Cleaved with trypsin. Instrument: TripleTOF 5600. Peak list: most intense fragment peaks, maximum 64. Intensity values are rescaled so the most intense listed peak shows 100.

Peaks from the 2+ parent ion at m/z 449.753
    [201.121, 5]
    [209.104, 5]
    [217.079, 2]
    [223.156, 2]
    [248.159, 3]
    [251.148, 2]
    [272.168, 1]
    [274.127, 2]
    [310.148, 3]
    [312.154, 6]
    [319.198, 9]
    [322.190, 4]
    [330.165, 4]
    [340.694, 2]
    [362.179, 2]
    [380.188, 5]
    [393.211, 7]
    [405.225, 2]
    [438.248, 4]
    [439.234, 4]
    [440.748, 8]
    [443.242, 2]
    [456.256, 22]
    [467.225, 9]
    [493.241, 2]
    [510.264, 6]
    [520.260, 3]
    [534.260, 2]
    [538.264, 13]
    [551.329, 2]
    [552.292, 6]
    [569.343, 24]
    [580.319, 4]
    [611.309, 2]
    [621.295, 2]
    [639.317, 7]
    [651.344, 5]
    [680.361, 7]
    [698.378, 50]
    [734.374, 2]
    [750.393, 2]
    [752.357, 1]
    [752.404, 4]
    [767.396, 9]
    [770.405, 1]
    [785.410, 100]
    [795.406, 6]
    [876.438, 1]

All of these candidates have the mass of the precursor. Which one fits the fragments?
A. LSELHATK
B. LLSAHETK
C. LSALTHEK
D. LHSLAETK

The peptide is LSELHATK (A). b and y ion matches: 13 for A, 5 for B, 5 for C and 6 for D.

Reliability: 0.99
Assignments: 785.410 -> y7; 698.378 -> y6; 569.343 -> y5; 456.256 -> y4; 767.396 -> y7-H2O; 319.198 -> y3; 467.225 -> internal SELH; 440.748 -> p-H2O++; 680.361 -> y6-H2O; 393.211 -> y7++; 312.154 -> b3-H2O; 201.121 -> b2; 651.344 -> b6; 209.104 -> internal HA; 438.248 -> y4-H2O; 439.234 -> y4-NH3; 752.404 -> b7; 580.319 -> b5; 330.165 -> b3; 248.159 -> y2; 310.148 -> internal HAT; 251.148 -> internal LH; 443.242 -> b4; 551.329 -> y5-H2O; 734.374 -> b7-H2O; 340.694 -> y6-H2O++; 223.156 -> internal LH-CO